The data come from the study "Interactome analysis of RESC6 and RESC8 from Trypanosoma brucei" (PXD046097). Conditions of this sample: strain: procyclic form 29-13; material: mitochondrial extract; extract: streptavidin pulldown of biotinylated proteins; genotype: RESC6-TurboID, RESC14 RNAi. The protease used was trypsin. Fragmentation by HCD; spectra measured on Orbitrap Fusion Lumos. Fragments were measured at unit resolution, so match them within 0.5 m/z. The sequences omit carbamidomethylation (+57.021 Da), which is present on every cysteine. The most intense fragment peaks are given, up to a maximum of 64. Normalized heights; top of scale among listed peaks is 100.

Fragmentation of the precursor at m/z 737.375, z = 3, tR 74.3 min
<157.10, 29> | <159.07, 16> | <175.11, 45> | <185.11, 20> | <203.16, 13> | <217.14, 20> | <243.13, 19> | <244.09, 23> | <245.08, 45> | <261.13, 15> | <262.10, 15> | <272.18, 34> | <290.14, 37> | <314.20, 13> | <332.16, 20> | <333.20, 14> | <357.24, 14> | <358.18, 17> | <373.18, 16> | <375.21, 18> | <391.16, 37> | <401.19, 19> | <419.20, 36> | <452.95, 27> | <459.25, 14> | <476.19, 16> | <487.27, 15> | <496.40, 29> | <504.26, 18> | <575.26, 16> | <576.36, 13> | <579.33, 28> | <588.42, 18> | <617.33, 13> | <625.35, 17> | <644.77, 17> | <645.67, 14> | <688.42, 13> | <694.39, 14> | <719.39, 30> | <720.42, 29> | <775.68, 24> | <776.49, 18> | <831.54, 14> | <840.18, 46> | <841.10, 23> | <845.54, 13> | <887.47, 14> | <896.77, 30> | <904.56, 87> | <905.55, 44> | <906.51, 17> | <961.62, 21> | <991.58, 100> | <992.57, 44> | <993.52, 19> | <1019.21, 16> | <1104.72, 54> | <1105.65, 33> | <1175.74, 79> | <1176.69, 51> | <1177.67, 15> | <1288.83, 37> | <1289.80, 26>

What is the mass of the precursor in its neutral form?
2209.103 Da = 3 × (m/z − 1.00728).

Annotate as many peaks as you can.
| m/z | ion |
|---|---|
| 579.33 | y4 |
| 694.39 | y5 |
| 904.56 | y7 |
| 452.95 | y7++ |
| 991.58 | y8 |
| 496.40 | y8++ |
| 1104.72 | y9 |
| 1175.74 | y10 |
| 588.42 | y10++ |
| 1288.83 | y11 |
| 775.68 | y13++ |
| 840.18 | y14++ |
| 896.77 | y15++ |
| 175.11 | b2 |
| 290.14 | b3 |
| 419.20 | b4 |
| 157.10 | b2-H2O |
| 272.18 | b3-H2O |
| 401.19 | b4-H2O |
| 391.16 | a4 |
| 504.26 | a5 |
| 644.77 | y11++ or b12-H2O++ |
| 887.47 | y7-NH3 or y15-H2O++ |
| 905.55 | y7 iso1 |
| 992.57 | y8 iso1 |
| 1105.65 | y9 iso1 |
| 1176.69 | y10 iso1 |
| 1289.80 | y11 iso1 |

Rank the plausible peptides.
SSDEIENFLALSPLDRFEK
Estimated probability: 99%
Next best: -

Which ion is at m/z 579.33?
m/z 579.33 is identified as y4, representing the last 4 residues (RFEK), charge 1+.

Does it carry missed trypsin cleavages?
The sequence shows 1: after R16.

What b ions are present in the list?
b2, b3 and b4.

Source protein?
2-oxoisovalerate dehydrogenase subunit alpha (Tb10.70.7550, Q38CH4), residues 324 to 342.